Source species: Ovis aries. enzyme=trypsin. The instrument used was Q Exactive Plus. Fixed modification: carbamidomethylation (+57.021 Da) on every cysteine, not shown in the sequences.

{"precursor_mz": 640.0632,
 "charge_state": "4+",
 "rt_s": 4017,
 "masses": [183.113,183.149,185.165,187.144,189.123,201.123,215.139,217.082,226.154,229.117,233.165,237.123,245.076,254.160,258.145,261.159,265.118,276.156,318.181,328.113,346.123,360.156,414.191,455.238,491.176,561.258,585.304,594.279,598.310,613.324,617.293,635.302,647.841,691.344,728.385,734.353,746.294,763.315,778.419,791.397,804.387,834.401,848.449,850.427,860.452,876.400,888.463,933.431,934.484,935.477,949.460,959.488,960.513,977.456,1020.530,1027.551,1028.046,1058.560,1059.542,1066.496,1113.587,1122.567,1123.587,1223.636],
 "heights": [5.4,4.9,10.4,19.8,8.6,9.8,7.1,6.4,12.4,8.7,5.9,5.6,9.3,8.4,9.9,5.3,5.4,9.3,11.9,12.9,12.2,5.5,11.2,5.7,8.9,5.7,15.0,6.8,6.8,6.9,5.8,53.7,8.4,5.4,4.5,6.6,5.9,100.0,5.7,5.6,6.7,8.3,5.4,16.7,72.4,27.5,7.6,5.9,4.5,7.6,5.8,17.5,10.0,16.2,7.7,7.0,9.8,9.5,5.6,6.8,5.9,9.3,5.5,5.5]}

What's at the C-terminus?
K (lysine).

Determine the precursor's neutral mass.
From (m/z − 1.00728) × 4 we get 2556.224 Da.

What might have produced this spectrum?
RPCFSDLTLDETYVPKPFDEK, probability 99%

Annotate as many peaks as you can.
b6 763.315, y7 860.452, y5 635.302, b7 876.400, internal-LT-CO 187.144, b8 977.456, internal-PKPFD 585.304, internal-DET-H2O 328.113, internal-PK 226.154, internal-DET 346.123, b3 414.191, y2-H2O 258.145, internal-DL-CO 201.123, y9 1122.567, y2 276.156, internal-DE 245.076, internal-DL 229.117, b2 254.160, internal-LT 215.139, b10-H2O^2+ 594.279, b20^3+ 804.387, y12^2+ 734.353, internal-DE-CO 217.082, b6-NH3 746.294, y5-H2O 617.293, a8 949.460, b4 561.258, internal-TY-CO 237.123, internal-PFD 360.156, y10 1223.636, internal-TY 265.118

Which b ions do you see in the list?
b2, b3, b4, b6, b7, b8 and b20.

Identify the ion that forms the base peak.
m/z 763.315 is identified as b6, representing the first 6 residues (RPCFSD), charge 1+.

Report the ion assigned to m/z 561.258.
m/z 561.258 is labelled b4, which refers to the first 4 residues (RPCF), charge 1+.